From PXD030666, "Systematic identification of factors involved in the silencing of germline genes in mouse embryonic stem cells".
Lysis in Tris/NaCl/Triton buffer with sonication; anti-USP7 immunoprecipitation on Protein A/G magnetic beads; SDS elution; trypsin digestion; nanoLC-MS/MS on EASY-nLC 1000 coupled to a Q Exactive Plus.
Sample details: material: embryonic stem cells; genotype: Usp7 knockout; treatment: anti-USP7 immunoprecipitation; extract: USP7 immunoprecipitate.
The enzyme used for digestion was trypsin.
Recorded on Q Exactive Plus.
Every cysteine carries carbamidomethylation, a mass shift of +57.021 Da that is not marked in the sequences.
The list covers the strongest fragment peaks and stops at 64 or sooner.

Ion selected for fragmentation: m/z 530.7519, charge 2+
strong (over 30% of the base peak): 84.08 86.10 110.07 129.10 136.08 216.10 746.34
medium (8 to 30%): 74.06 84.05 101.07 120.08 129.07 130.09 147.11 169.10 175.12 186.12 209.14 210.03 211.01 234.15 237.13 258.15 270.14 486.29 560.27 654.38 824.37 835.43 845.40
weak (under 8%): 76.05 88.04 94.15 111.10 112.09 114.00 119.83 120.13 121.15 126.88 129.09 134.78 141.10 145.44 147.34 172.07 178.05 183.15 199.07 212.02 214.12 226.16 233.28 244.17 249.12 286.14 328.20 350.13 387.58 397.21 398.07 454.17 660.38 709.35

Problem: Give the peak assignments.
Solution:
- 147.11: y1 +K
- 234.15: y2 +S
- 397.21: y3 +Y
- 560.27: y4 +Y
- 746.34: y6 +GE
- 845.40: y7 +V
- 216.10: b2 +TN
- 129.10: y1-H2O
- 130.09: y1-NH3
- 199.07: b2-NH3
- 74.06: a1
- 286.14: int. VGE
- 84.05: immonium E-H2O
- 84.08: immonium K-NH3
- 136.08: immonium Y

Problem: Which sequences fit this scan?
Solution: TNVGEYYSK
Estimated probability: 0.99

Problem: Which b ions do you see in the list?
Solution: b2.

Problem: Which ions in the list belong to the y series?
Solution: y1, y2, y3, y4, y6 and y7.